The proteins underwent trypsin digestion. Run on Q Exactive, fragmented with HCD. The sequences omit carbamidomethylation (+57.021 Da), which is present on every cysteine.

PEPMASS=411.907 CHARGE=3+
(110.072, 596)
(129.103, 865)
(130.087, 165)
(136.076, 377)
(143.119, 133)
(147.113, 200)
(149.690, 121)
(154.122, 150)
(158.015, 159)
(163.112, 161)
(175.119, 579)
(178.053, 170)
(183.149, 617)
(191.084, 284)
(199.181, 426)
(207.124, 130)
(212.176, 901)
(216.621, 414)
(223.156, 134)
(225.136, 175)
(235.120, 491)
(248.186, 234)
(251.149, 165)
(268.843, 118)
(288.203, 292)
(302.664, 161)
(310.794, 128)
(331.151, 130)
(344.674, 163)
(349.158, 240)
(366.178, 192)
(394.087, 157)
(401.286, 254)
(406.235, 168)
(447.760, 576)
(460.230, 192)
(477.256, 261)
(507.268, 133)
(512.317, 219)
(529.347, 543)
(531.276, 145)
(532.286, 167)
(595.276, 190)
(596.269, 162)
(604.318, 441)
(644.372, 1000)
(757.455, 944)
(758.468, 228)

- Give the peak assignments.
  imm(H)	110.072
y1	175.119
internal PH-CO	207.124
internal HL-CO	223.156
b2-H2O	225.136
internal PH	235.120
internal HL	251.149
y2	288.203
b6-NH3 2+	344.674
internal NPH	349.158
internal HLD	366.178
y3	401.286
parent-NH3 3+	406.235
y7 2+	447.760
b4-NH3	460.230
b4	477.256
y4-NH3	512.317
y4	529.347
y5	644.372
y6	757.455

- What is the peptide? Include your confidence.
    KNPHLDQIIR	99%